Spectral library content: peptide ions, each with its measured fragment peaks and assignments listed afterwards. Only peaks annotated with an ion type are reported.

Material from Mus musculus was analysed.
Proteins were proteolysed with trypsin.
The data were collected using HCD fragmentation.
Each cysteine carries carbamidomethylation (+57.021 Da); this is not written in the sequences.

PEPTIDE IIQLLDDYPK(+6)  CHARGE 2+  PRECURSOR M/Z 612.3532
(199.180;100) [a2]
(250.185;69) [y2]
(101.071;31) [Q immonium]
(869.470;28) [y7]
(756.386;28) [y6]
(355.233;27) [b3]
(227.175;27) [b2]
(413.249;25) [y3]
(643.302;25) [y5]
(980.504;25) [y8-17]
(242.150;22) [int IQ]
(490.263;22) [y8-18^2+]
(997.527;20) [y8]
(528.275;17) [y4]
(136.076;16) [Y immonium]
(232.175;14) [y2-18]
(153.133;11) [y1]
(979.518;11) [y8-18]
(135.122;11) [y1-18]
(344.145;10) [int LDD]
(214.155;9) [int IQ-28]
P(correct): 99%

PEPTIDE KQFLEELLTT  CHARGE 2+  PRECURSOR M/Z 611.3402
(221.113;100) [y2]
(203.102;82) [y2-18]
(888.481;75) [b7]
(120.066;67) [y1]
(120.081;59) [F immonium]
(775.396;55) [b6]
(102.055;48) [y1-18]
(215.139;38) [int LT]
(1001.569;28) [b8]
(372.174;22) [int LEE]
(240.134;22) [b2-17]
(243.134;21) [int LE]
(197.128;17) [int LT-18]
(316.186;16) [y3-18]
(646.354;16) [b5]
(187.144;15) [int LT-28]
(519.245;14) [int FLEE]
(259.092;12) [int EE]
(261.159;11) [int FL]
(517.312;11) [b4]
P(correct): 99%

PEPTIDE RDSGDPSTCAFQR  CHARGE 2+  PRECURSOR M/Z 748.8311
(531.216;100) [b5]
(966.445;81) [y8]
(175.119;22) [y1]
(740.316;18) [precursor-17^2+]
(514.189;15) [b5-17]
(272.136;7) [b2]
(120.081;6) [F immonium]
(739.822;5) [precursor-18^2+]
(1047.414;4) [b10]
(416.191;4) [b4]
(433.218;4) [y3-17]
(300.117;4) [int DPS]
(1225.521;3) [y11]
(1322.549;3) [b12]
(157.108;3) [y1-18]
(158.092;3) [y1-17]
(949.426;3) [y8-17]
(112.087;3) [R-17 immonium]
(1340.557;3) [y12]
P(correct): 99%

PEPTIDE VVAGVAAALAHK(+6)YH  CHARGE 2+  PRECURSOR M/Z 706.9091
(171.149;100) [a2]
(199.144;75) [b2]
(327.202;73) [b4]
(156.077;69) [y1]
(987.545;52) [y9]
(136.076;51) [Y immonium]
(228.134;42) [int VAG]
(110.071;34) [H immonium]
(916.508;33) [y8]
(590.314;29) [y4]
(607.840;28) [y12^2+]
(1214.672;27) [y12]
(661.350;27) [y5]
(299.207;26) [a4]
(845.471;25) [y7]
(272.181;23) [int HK(+6)]
(453.255;22) [y3]
(319.139;21) [y2]
(774.434;21) [y6]
(398.276;20) [a5]
(299.171;18) [int AGVA]
(270.181;15) [b3]
(1143.636;15) [y11]
(426.270;14) [b5]
(494.276;13) [y9^2+]
(572.322;11) [y11^2+]
(535.298;11) [y10-17^2+]
P(correct): 99%

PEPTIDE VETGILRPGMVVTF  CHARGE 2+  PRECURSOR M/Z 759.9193
(267.133;100) [y2]
(201.123;93) [a2]
(120.081;76) [F immonium]
(229.118;64) [b2]
(166.086;53) [y1]
(1224.714;36) [a12]
(769.457;32) [b7]
(1153.639;32) [b11]
(1125.644;28) [a11]
(1252.708;27) [b12]
(1290.729;23) [y12]
(1054.570;20) [b10]
(1019.570;19) [y9]
(249.123;17) [y2-18]
(385.190;15) [int PGMV]
(102.055;13) [E immonium]
(104.053;12) [M immonium]
P(correct): 99%

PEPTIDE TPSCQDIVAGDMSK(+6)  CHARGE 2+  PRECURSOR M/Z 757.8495
(614.290;100) [y6]
(185.165;88) [int IV-28]
(213.160;85) [int IV]
(171.113;81) [a2]
(135.122;77) [y1-18]
(240.165;69) [y2]
(713.359;68) [y7]
(199.107;65) [b2]
(543.253;60) [y5]
(707.326;60) [y13^2+]
(941.470;48) [y9]
(371.204;48) [y3]
(153.133;47) [y1]
(1316.589;42) [y12]
(826.442;39) [y8]
(486.233;29) [y4]
(689.255;29) [b6]
(136.106;28) [y1-17]
(1069.526;27) [y10]
P(correct): 99%